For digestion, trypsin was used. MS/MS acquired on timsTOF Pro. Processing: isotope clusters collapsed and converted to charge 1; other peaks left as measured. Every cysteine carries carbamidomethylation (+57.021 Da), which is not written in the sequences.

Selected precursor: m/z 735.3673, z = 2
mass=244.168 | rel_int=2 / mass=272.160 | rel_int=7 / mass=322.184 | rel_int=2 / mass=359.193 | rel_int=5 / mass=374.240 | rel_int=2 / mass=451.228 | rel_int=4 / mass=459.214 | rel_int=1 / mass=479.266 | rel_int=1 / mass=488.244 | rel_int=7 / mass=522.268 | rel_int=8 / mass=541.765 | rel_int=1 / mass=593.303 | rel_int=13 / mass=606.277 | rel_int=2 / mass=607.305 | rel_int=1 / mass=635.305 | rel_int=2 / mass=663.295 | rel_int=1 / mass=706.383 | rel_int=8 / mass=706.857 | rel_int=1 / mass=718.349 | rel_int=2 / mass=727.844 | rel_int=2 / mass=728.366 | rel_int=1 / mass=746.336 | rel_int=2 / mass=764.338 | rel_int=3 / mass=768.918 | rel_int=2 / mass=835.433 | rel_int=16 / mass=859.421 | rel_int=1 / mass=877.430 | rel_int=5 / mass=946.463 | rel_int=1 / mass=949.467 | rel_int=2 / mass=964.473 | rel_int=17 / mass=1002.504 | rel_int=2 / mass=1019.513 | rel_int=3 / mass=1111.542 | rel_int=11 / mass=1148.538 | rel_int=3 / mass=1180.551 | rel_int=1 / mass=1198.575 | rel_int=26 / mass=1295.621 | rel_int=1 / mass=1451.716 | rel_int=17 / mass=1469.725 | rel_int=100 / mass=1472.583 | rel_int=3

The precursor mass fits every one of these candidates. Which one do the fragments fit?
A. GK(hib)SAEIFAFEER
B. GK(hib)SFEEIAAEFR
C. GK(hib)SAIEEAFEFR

B: GK(hib)SFEEIAAEFR.

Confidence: 90%
Peak annotations: 244.17 is a2, 272.16 is b2, 322.18 is y2, 359.19 is b3, 451.23 is y3, 488.24 is b4-H2O, 522.27 is y4, 593.30 is y5, 607.31 is a5, 635.31 is b5, 706.38 is y6, 706.86 is y11 2+, 746.34 is b6-H2O, 764.34 is b6, 835.43 is y7, 859.42 is b7-H2O, 877.43 is b7, 946.46 is y8-H2O, 964.47 is y8, 1019.51 is b9, 1111.54 is y9, 1148.54 is b10, 1180.55 is y10-H2O, 1198.58 is y10, 1295.62 is b11, 1469.73 is prec